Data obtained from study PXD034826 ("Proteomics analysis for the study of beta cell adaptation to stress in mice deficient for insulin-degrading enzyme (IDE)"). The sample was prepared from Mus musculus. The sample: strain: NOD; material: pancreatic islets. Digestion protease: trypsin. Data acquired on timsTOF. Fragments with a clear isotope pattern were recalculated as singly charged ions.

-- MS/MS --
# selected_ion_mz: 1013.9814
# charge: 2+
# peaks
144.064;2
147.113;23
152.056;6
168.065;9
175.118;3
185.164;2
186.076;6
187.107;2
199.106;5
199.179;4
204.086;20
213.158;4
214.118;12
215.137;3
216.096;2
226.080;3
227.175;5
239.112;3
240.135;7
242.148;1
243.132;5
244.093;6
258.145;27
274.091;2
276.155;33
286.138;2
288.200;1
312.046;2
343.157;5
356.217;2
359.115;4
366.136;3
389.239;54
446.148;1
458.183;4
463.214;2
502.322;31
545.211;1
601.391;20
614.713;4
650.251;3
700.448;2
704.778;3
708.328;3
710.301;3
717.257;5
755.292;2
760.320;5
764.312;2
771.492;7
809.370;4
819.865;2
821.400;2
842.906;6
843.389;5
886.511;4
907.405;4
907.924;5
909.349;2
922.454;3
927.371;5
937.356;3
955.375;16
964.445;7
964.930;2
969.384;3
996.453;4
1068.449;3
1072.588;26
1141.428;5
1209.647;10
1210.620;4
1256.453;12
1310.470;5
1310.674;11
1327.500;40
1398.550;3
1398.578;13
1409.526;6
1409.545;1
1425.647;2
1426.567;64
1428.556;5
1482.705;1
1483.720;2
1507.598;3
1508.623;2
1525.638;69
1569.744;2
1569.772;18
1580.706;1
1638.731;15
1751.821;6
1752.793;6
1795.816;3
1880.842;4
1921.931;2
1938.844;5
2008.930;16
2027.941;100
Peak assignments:
147.113: y1
185.164: internal-VI-CO
199.179: internal-IL-CO
213.158: internal-VI
214.118: b2
215.137: internal-LE-CO
216.096: internal-NE-CO
226.080: internal-NE-H2O
227.175: internal-IL
239.112: internal-TH
243.132: internal-LE
244.093: internal-NE
258.145: y2-H2O
276.155: y2
286.138: internal-DAV
343.157: b3
356.217: internal-ILE
389.239: y3
446.148: internal-NEDS
458.183: b4
502.322: y4
545.211: b5
601.391: y5
700.448: y6
704.778: b14-H2O^2
717.257: b7
771.492: y7
819.865: b16^2
842.906: y16^2
886.511: y8
937.356: b9-H2O
955.375: b9
964.445: y18^2
1072.588: y10
1141.428: b11
1209.647: y11
1256.453: b12
1310.470: b13-NH3
1310.674: y12
1327.500: b13
1398.578: a14
1409.545: b14-NH3
1426.567: b14
1508.623: b15-NH3
1525.638: b15
1569.772: y15
1638.731: b16
1751.821: b17
1795.816: y17-H2O
1880.842: b18
Putative peptide: VNEDSGDTHGEDAVVILEK (very strong, 99%)
Mods: none
Elemental formula: C84H135N23O35
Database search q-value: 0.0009
Protein: m7GpppX diphosphatase (Dcps, Q9DAR7)
Residues: 67-85
Measured neutral mass: 2025.948 Da